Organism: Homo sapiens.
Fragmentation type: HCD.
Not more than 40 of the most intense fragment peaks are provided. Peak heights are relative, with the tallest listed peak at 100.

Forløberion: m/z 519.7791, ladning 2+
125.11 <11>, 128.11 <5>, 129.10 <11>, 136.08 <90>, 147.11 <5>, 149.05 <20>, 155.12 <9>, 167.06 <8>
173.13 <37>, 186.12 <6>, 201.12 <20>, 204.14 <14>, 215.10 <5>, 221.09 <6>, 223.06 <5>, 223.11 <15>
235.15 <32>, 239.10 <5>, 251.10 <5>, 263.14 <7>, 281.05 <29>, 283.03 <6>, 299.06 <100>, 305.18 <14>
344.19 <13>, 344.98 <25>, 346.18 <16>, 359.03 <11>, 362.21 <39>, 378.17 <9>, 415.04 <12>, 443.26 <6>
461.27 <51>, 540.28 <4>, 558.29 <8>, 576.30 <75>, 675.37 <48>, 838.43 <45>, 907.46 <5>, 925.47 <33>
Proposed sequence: LSYVDVGTGK
Match confidence: 0.99
Chemical formula: C46H75N11O16; Mass error: +4.2 ppm; Explained intensity: 70%
Assignments: 129.10 is y1-H2O, 136.08 is immonium Y, 147.11 is y1, 173.13 is a2, 186.12 is y2-H2O, 201.12 is b2, 204.14 is y2, 215.10 is internal VD, 223.11 is internal SY-CO, 235.15 is internal YV-CO, 251.10 is internal SY, 263.14 is internal YV, 305.18 is y3, 344.19 is y4-H2O, 346.18 is b3-H2O, 362.21 is y4, 378.17 is internal YVD, 443.26 is y5-H2O, 461.27 is y5, 558.29 is y6-H2O, 576.30 is y6, 675.37 is y7, 838.43 is y8, 907.46 is y9-H2O, 925.47 is y9